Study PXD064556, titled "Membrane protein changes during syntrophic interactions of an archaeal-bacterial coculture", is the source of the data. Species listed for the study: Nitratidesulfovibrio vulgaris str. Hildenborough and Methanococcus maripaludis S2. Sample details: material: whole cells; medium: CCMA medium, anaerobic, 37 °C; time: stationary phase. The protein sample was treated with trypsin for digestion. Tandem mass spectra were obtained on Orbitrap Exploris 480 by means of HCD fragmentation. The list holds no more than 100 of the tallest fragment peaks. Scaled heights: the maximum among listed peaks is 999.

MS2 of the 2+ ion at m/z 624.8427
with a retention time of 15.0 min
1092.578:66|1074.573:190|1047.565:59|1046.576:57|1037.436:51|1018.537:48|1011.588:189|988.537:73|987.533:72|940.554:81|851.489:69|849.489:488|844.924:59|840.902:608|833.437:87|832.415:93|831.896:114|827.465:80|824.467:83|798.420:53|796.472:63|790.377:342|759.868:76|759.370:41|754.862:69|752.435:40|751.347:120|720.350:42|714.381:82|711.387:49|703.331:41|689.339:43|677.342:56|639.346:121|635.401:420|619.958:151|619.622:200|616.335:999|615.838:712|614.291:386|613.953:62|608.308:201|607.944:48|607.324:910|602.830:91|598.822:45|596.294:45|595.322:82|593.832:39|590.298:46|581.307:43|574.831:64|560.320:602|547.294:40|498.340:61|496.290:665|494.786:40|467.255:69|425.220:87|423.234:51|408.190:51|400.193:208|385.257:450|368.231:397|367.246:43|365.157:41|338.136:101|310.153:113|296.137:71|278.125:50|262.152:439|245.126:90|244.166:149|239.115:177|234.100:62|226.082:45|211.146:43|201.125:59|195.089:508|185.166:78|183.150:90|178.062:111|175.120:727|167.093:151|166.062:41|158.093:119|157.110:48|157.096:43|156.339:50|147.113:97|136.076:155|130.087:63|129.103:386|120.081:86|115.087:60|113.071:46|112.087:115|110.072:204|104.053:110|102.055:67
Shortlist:
  ENRPITIYSR: firm
Modifications: none
Share of listed intensity explained: 36%
Source protein: PAS domain-containing protein (DVU_1182, Q72CV1)
Residues: 117-126
Protein's organism: Nitratidesulfovibrio vulgaris
Precursor neutral mass: 1247.671 Da
Order taken from the database: N2-R3
Marked peaks: 616.335 = parent-NH3++, 175.120 = y1+, 615.838 = parent-H2O++, 560.320 = y9++, 849.489 = y7+, 262.152 = y2+, 400.193 = b3+, 1074.573 = b9+, 136.076 = imm. Y, 639.346 = y5+, 158.093 = y1-NH3+, 112.087 = imm. R-NH3, 245.126 = y2-NH3+, 425.220 = y3+, 824.467 = b7+, 988.537 = b8+ iso1, 987.533 = b8+, 102.055 = a1+, 796.472 = a7+, 1046.576 = a9+, 408.190 = y3-NH3+, 711.387 = b6+, 157.110 = y1-H2O+, 226.082 = b2-H2O+, 367.246 = int. RPI, 494.786 = y8-NH3++, 752.435 = y6+